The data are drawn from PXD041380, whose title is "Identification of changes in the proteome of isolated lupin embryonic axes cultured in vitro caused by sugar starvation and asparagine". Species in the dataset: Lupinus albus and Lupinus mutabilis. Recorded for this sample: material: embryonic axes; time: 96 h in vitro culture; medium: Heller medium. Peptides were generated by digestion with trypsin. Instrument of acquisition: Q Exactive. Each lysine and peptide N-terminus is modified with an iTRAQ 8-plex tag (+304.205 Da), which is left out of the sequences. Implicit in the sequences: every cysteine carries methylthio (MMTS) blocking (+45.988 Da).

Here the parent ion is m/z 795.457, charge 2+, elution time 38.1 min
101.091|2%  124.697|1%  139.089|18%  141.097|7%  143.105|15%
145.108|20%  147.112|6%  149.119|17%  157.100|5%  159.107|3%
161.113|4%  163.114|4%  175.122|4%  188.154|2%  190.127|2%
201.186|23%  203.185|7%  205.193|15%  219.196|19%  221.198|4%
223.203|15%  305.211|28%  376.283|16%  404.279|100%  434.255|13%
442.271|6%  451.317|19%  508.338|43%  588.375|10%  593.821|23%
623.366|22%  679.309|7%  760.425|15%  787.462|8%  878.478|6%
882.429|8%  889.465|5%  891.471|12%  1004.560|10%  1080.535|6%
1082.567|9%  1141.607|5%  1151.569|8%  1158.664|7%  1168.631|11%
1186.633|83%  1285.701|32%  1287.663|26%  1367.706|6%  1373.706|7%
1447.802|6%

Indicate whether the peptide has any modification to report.
Yes. Modification(s): deamidation on N7.

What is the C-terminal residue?
The residue is lysine (K).

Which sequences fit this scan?
VPSLEHN(deam)GK
Probability correct: 0.99

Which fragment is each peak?
305.211: cleaved tag, 376.283: a1, 404.279: b1, 451.317: y1, 508.338: y2, 593.821: y8 2+, 623.366: y3, 760.425: y4, 889.465: y5, 1082.567: b7, 1168.631: y8-H2O, 1186.633: y8